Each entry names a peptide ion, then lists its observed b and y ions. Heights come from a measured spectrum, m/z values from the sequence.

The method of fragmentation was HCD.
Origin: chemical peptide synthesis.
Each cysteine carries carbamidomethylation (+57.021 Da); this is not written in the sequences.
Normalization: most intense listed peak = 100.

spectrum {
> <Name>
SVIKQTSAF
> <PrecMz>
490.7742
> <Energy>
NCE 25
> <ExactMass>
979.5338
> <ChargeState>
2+
# Peak m/z	height	annotation
166.086	100	y1
187.108	40	b2
237.123	28	y2
300.192	5	b3
324.155	3	y3
372.716	4	b7++
397.724	10	y7++
408.235	1	b8++
428.287	2	b4
553.262	4	y5
556.345	4	b5
657.393	9	b6
681.357	27	y6
744.425	21	b7
794.441	76	y7
815.462	45	b8
}

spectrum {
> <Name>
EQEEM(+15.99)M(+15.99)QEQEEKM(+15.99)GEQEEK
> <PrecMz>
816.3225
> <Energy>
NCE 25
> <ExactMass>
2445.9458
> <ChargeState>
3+
# Peak m/z	height	annotation
258.108	56	b2
276.155	18	y2
387.151	12	b3
497.729	21	y8++
626.772	35	y10++
690.801	32	y11++
719.321	18	y6
755.322	56	y12++
819.352	44	y13++
892.869	68	y14++
966.387	94	y15++
1030.908	71	y16++
1095.430	100	y17++
}

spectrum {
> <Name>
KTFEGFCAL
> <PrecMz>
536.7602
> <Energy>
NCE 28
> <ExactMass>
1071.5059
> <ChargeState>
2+
# Peak m/z	height	annotation
132.102	77	y1
203.139	58	y2
230.150	5	b2
355.679	7	b6++
363.170	27	y3
377.218	6	b3
435.694	14	b7++
471.213	2	b8++
506.261	20	b4
510.238	2	y4
563.282	22	b5
567.260	2	y5
696.302	2	y6
710.351	69	b6
843.371	3	y7
870.381	76	b7
941.419	100	b8
}

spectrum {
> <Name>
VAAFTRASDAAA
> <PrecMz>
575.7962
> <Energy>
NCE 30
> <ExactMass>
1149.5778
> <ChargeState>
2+
# Peak m/z	height	annotation
161.092	49	y2
171.113	100	b2
242.150	40	b3
460.235	51	b9++
495.754	19	b10++
531.272	13	b11++
646.367	11	b6
661.326	12	y7
717.404	5	b7
762.374	29	y8
804.436	16	b8
909.442	43	y9
919.463	44	b9
980.480	95	y10
990.500	71	b10
1051.517	31	y11
1061.537	15	b11
}

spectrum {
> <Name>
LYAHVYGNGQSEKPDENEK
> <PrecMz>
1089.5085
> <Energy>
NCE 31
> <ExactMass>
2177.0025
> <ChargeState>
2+
# Peak m/z	height	annotation
390.198	20	y3
485.251	71	b4
519.241	21	y4
584.319	82	b5
634.268	10	y5
731.321	100	y6
747.382	27	b6
859.416	21	y7
915.916	39	y16++
951.435	14	y17++
951.935	19	b17++
1016.456	20	b18++
1075.490	15	y9
1103.527	17	b10
1260.570	13	y11
1319.601	11	b12
1431.635	43	y13
1447.696	17	b13
1594.698	62	y14
1693.766	21	y15
}

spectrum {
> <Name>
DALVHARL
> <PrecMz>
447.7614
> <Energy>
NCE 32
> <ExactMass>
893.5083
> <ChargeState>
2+
# Peak m/z	height	annotation
187.071	40	b2
248.653	40	y4++
288.203	4	y2
298.187	24	y5++
300.155	35	b3
354.729	11	y6++
359.240	26	y3
382.214	4	b7++
390.248	7	y7++
496.299	100	y4
595.367	79	y5
708.452	29	y6
}

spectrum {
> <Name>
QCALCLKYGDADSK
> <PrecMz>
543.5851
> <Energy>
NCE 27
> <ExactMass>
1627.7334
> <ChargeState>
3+
# Peak m/z	height	annotation
147.113	6	y1
234.145	75	y2
289.096	6	b2
349.172	2	y3
360.134	2	b3
378.164	2	y7++
420.209	17	y4
442.211	11	y8++
473.218	6	b4
498.753	14	y9++
535.236	7	y5
578.769	89	y10++
592.257	26	y6
633.248	2	b5
635.311	65	y11++
670.829	100	y12++
698.305	6	b12++
741.821	2	b13++
750.845	17	y13++
755.321	48	y7
883.416	14	y8
996.500	5	y9
1156.530	2	y10
}

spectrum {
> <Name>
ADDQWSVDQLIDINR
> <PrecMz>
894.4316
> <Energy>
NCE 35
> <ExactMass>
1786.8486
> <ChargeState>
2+
# Peak m/z	height	annotation
175.119	26	y1
187.071	26	b2
289.162	35	y2
302.098	35	b3
402.246	82	y3
430.157	29	b4
517.273	74	y4
616.236	21	b5
630.357	35	y5
703.268	5	b6
743.441	25	y6
802.337	2	b7
871.500	42	y7
986.527	66	y8
1085.595	34	y9
1172.627	100	y10
1358.706	34	y11
}